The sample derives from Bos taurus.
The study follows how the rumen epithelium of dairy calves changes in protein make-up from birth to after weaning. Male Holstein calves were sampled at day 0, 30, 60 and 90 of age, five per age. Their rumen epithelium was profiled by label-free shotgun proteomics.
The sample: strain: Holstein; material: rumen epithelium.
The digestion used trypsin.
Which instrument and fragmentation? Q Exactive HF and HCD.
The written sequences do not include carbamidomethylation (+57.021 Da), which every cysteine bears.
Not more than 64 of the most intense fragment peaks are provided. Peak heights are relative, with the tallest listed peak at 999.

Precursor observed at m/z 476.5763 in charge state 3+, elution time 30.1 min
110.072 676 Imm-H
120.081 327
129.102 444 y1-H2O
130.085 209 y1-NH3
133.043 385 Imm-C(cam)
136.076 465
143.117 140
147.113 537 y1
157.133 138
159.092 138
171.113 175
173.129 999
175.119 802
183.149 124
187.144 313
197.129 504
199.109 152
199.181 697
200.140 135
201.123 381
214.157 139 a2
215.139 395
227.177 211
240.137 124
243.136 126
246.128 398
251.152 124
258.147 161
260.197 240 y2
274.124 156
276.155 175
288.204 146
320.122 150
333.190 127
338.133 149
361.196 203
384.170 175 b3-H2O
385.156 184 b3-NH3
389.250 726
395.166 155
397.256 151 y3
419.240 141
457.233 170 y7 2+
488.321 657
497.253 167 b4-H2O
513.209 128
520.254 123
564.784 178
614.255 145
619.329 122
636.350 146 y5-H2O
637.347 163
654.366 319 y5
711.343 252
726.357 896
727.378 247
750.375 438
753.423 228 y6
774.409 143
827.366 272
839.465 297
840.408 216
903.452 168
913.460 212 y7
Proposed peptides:
  QLCLCVEQHLK (99%)
Molecular formula: C60H102N18O18S2 | Precursor error: +0.7 ppm | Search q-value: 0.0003 | Protein: Microtubule actin crosslinking factor 1 (MACF1, A0AAA9T0L5) | Position in protein: 805-815 | Order taken from the database: Q1-L4, E7-Q8